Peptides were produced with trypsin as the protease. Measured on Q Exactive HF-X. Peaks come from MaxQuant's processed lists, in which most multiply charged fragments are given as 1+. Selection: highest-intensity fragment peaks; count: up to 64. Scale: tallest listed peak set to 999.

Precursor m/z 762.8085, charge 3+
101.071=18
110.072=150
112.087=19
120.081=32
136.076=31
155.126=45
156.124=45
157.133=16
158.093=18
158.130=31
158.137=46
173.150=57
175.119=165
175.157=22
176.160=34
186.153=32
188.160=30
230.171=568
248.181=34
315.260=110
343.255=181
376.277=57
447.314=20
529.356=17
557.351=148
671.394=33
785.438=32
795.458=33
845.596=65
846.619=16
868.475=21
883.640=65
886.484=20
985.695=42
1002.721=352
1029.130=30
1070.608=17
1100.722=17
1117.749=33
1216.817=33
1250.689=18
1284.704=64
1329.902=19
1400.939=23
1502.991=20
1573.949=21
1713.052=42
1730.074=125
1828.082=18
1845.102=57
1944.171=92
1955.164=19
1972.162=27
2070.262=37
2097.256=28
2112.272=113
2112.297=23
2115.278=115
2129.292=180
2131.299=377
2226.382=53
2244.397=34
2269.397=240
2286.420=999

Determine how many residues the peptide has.
Length: 14 residues.

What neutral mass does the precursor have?
Neutral mass = 3 × (m/z − 1.00728) = 2285.404 Da.

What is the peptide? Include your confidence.
- (tmt)-LVDNNTALVDK(tmt)LK(tmt)R [0.99]

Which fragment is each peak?
immonium R-NH3 (112.09), y1-NH3+ (158.09), y1+ (175.12), tag ion (230.17), a1+ (315.26), b1+ (343.26), a3+ (529.36), b3+ (557.35), b4+ (671.39), b5+ (785.44), b6-H2O+ (868.48), b6+ (886.48), y4-NH3+ (985.70), y4+ (1002.72), b8+ (1070.61), y5-NH3+ (1100.72), y5+ (1117.75), y6+ (1216.82), b10+ (1284.70), y7+ (1329.90), y8+ (1400.94), y11-NH3+ (1713.05), y11+ (1730.07), y12-NH3+ (1828.08), y12+ (1845.10), y13+ (1944.17), b13+ (2112.30), p+ (2286.42)

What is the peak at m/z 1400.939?
The ion at m/z 1400.939 is y8+, corresponding to the last 8 residues (ALVDKLKR), charge 1+.